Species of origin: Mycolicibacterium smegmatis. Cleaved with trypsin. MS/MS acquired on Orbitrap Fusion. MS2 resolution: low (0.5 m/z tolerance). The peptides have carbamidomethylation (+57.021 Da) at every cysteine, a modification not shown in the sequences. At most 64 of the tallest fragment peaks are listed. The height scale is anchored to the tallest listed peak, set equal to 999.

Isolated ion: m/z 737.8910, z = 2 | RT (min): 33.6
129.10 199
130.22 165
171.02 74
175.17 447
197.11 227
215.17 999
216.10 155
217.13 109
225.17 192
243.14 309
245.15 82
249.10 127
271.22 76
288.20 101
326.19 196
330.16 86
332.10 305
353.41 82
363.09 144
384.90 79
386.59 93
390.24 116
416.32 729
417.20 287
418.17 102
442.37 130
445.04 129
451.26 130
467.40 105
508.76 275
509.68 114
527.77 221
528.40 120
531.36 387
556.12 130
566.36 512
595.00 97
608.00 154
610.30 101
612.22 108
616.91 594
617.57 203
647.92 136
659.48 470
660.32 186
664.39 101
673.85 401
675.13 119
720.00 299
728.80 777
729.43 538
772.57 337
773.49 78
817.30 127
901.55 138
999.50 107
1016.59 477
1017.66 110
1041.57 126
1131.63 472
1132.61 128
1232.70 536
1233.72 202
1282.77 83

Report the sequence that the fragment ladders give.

Given a precursor m/z of 737.8910 and a charge of 2+, the neutral mass equals 1473.767 Da.

Take water plus a proton (19.018) as the start and read the y series from the C-terminus:
y1 175.17: +156.15 = R
y2 288.20: +113.03 = L/I
y3 416.32: +128.12 = K/Q
y4 531.36: +115.04 = D
y5 659.48: +128.12 = K/Q
y6 772.57: +113.09 = L/I
y7 901.55: +128.98 = E
y8 1016.59: +115.04 = D
y9 1131.63: +115.04 = D
y10 1232.70: +101.07 = T
From the last y ion up to MH+: 242.07 = possibly E + L/I, or K/Q + N (order not shown)

Reading, N- to C-terminus: {242.07}TDDEL(K/Q)D(K/Q)LR (unresolved stretches are given as masses). L = Leu or Ile.

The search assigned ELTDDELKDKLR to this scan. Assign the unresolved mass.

EL weighs 242.127, for the gap of 242.07.
Its calculated mass is 1473.767 Da, and the precursor gives 1473.767.

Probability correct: 99%
Fragment ions:
y1 175.17
y2 288.20
y3 416.32
y4 531.36
y5 659.48
y6 772.57
y7 901.55
y7^2 451.26
y8 1016.59
y8^2 508.76
y9 1131.63
y9^2 566.36
y10 1232.70
y10^2 616.91
y11^2 673.85
b2 243.14
y2-NH3 271.22
y10-H2O^2 608.00
b2-H2O 225.17
b3-H2O 326.19
b9-H2O 1041.57
b11-H2O 1282.77
a2 215.17
precursor-H2O^2 728.80
y3 isotope 417.20
y5 isotope 660.32
y6 isotope 773.49
y8 isotope 1017.66
y9 isotope 1132.61
y10 isotope 1233.72